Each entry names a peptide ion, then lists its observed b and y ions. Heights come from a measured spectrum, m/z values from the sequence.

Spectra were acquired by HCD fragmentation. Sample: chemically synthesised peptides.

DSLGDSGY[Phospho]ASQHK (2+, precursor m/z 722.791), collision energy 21
147.113 7 y1+
284.172 5 y2+
316.150 7 b3+
373.172 17 b4+
479.195 6 y8++
488.199 34 b5+
499.262 15 y4+
536.708 8 y9++
565.219 71 y10++
570.299 21 y5+
575.231 10 b6+
621.761 100 y11++
665.277 64 y12++
813.329 9 y6+
870.351 42 y7+
875.282 8 b8+
946.319 7 b9+
957.383 55 y8+
1072.410 23 y9+
1129.431 58 y10+
1298.469 9 b12+

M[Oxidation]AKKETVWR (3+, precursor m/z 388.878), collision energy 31
175.119 17 y1+
181.103 2 y2++
219.080 4 b2+
230.637 4 y3++
281.161 2 y4++
302.660 3 b5++
361.198 100 y2+
409.730 10 y6++
460.267 36 y3+
473.777 9 y7++
475.270 5 b4+
509.296 9 y8++
561.314 34 y4+
604.312 3 b5+
690.357 18 y5+
705.360 2 b6+
818.452 11 y6+

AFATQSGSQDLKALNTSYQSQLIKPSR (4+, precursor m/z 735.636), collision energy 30
175.119 12 y1+
219.113 100 b2+
290.150 40 b3+
359.204 50 y3+
391.198 18 b4+
464.782 8 y8++
487.299 38 y4+
528.812 5 y9++
600.383 30 y5+
610.343 8 y10++
612.011 2 y16+++
649.706 10 y17+++
653.325 5 b13++
653.859 10 y11++
704.383 12 y12++
713.467 20 y6+
761.405 20 y13++
778.752 25 y21+++
807.763 62 y22+++
817.947 10 y14++
841.525 10 y7+
850.449 22 y23+++
853.465 22 y15++
884.131 22 y24+++
907.810 25 y25+++
917.513 15 y16++
928.557 25 y8+
974.055 8 y17++
1056.616 12 y9+
1167.624 5 y21++
1211.140 12 y22++
1219.679 5 y10+
1306.711 2 y11+

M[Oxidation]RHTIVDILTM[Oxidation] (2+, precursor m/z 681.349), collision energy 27
166.053 45 y1+
267.101 100 y2+
304.144 2 b2+
328.171 2 b5++
377.705 2 b6++
380.185 27 y3+
435.219 67 b7++
441.203 2 b3+
491.761 56 b8++
493.269 5 y4+
542.250 2 b4+
548.303 25 b9++
598.826 22 b10++
608.296 2 y5+
655.334 14 b5+
707.364 2 y6+
754.403 17 b6+
820.448 2 y7+
869.430 38 b7+
982.514 44 b8+
1095.598 67 b9+
1196.646 10 b10+

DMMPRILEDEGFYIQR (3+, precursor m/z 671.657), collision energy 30
175.119 7 y1+
247.075 43 b2+
290.166 4 y4++
303.178 12 y2+
363.700 3 y5++
378.115 3 b3+
416.262 22 y3+
579.325 44 y4+
631.269 2 b5+
726.393 16 y5+
744.353 5 b6+
769.902 2 y12++
783.415 38 y6+
818.428 100 y13++
857.437 6 b7+
883.948 49 y14++
912.457 10 y7+
986.480 8 b8+
1027.484 8 y8+
1101.507 10 b9+
1156.527 5 y9+
1230.549 4 b10+
1287.571 12 b11+
1434.639 3 b12+

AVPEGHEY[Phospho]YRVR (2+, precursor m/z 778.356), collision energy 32
171.113 1 b2+
175.119 3 y1+
551.745 5 y7++
580.256 15 y8++
593.352 2 y4+
693.304 100 y10++
742.838 3 y11++
836.381 5 y5+
965.424 6 y6+
1102.483 2 y7+
1159.504 4 y8+
1385.600 2 y10+

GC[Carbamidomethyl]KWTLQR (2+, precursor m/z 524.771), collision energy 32
175.119 11 y1+
218.059 16 b2+
303.178 6 y2+
346.154 5 b3+
416.245 28 y6++
496.261 9 y7++
517.309 52 y4+
532.234 10 b4+
633.281 1 b5+
703.389 100 y5+
746.365 1 b6+
831.484 33 y6+

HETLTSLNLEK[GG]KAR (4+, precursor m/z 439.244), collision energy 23
175.119 4 y1+
246.156 2 y2+
267.109 7 b2+
291.648 11 b5++
308.698 6 y4++
324.858 3 y7+++
362.552 8 y8+++
368.156 20 b3+
373.219 7 y5++
374.251 2 y3+
391.563 9 y9+++
425.246 10 y10+++
429.761 20 y6++
481.241 35 b4+
486.783 100 y7++
527.286 3 b13+++
543.325 47 y8++
582.288 11 b5+
586.841 98 y9++
637.365 29 y10++
669.320 22 b6+
745.432 3 y5+
972.559 2 y7+

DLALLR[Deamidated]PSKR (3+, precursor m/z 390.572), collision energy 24
175.119 9 y1+
229.118 47 b2+
244.153 6 y4++
300.155 13 b3+
303.214 1 y2+
322.696 11 y5++
379.238 35 y6++
390.246 45 y3+
390.734 2 b7++
413.239 2 b4+
435.780 38 y7++
471.298 100 y8++
487.299 97 y4+
644.384 14 y5+
757.468 15 y6+